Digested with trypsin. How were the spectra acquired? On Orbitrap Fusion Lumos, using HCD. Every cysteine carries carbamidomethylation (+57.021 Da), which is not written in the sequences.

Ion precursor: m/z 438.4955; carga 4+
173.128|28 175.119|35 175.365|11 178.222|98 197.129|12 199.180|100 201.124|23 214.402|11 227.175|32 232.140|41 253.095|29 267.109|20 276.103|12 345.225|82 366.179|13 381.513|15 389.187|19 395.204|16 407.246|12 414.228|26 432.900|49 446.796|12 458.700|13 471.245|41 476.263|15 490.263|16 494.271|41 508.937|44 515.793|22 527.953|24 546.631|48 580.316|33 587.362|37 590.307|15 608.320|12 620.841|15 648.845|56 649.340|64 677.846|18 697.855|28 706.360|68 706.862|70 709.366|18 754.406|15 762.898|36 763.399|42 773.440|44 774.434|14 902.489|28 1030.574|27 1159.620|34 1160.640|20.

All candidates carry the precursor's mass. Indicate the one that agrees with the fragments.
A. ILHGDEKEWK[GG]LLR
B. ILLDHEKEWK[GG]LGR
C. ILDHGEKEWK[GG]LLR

ILLDHEKEWK[GG]LGR, choice B. Ion matches (b and y): 5 for A, 18 for B and 5 for C.

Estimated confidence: 0.99
Fragment matches: [(175.119, "y1"), (232.140, "y2"), (345.225, "y3"), (587.362, "y4"), (773.440, "y5"), (902.489, "y6"), (1030.574, "y7"), (515.793, "y7^2"), (1159.620, "y8"), (580.316, "y8^2"), (648.845, "y9^2"), (432.900, "y9^3"), (706.360, "y10^2"), (471.245, "y10^3"), (762.898, "y11^2"), (508.937, "y11^3"), (546.631, "y12^3"), (227.175, "b2"), (199.180, "a2"), (253.095, "int. DH"), (267.109, "int. HE"), (366.179, "int. LDH"), (395.204, "int. HEK"), (706.862, "y10^2 isotope"), (763.399, "y11^2 isotope")]